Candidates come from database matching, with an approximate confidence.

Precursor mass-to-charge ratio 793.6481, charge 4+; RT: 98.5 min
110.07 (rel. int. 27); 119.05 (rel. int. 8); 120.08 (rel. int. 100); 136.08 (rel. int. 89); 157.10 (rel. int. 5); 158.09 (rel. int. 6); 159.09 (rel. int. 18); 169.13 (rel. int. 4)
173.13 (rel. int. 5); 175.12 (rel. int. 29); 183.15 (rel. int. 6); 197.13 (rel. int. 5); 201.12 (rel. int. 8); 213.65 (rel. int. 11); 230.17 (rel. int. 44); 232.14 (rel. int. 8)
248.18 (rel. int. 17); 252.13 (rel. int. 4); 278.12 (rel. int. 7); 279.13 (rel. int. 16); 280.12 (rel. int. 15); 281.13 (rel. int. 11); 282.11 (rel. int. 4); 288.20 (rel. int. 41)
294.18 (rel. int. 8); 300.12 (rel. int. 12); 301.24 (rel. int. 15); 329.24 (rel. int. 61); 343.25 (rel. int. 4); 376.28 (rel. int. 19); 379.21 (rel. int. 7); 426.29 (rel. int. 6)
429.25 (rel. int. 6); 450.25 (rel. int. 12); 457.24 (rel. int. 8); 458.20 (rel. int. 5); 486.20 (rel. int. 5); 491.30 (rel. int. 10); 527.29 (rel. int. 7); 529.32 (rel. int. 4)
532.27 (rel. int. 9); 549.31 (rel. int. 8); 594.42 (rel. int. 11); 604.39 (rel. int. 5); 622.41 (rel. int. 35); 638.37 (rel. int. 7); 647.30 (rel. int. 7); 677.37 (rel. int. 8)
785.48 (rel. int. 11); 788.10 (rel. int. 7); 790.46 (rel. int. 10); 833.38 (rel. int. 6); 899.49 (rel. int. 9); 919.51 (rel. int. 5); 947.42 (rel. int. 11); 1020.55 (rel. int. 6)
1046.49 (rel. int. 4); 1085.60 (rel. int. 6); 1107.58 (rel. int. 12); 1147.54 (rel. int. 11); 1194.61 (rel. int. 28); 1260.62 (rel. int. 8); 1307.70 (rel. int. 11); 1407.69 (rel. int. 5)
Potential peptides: {"[+229.1629]-VPPVYPSDWIEDHFITVNWDEDLR": "99%"}
PTMs: a TMT 6/10/11-plex tag on the N-terminus
Chemical formula: C145[13C]4H212N33[15N]O43
Calculated monoisotopic mass: 3170.5552 Da
Explained intensity: 67%
Backbone bonds with an ion: 14 of 23
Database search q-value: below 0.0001
Observed mass: 3170.563 Da
Peak assignments: 175.12 = y1, 288.20 = y2, 532.27 = y4, 647.30 = y5, 833.38 = y6, 947.42 = y7, 1046.49 = y8, 1147.54 = y9, 1260.62 = y10, 1407.69 = y11, 329.24 = b1, 426.29 = b2, 622.41 = b4, 785.48 = b5, 158.09 = y1-17, 301.24 = a1, 594.42 = a4, 169.13 = internal PV-28, 173.13 = internal TV-28, 197.13 = internal PV, 201.12 = internal TV, 282.11 = internal PSD-18, 294.18 = internal PPV, 300.12 = internal PSD, 457.24 = internal PPVY, 486.20 = internal PSDW, 110.07 = H immonium, 120.08 = F immonium, 136.08 = Y immonium, 159.09 = W immonium, 230.17 = whole tag

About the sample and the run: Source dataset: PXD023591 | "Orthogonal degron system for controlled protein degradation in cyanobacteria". The material is from Synechococcus elongatus PCC 7942 = FACHB-805. Sample conditions: strain: PCC 7942; method: TMT labelling, nanoLC-MS/MS Q Exactive HF-X, HCD DDA; mixed conditions: uninduced, 2 h induced, 4 h induced degron system (3 replicates each). The proteins underwent trypsin digestion.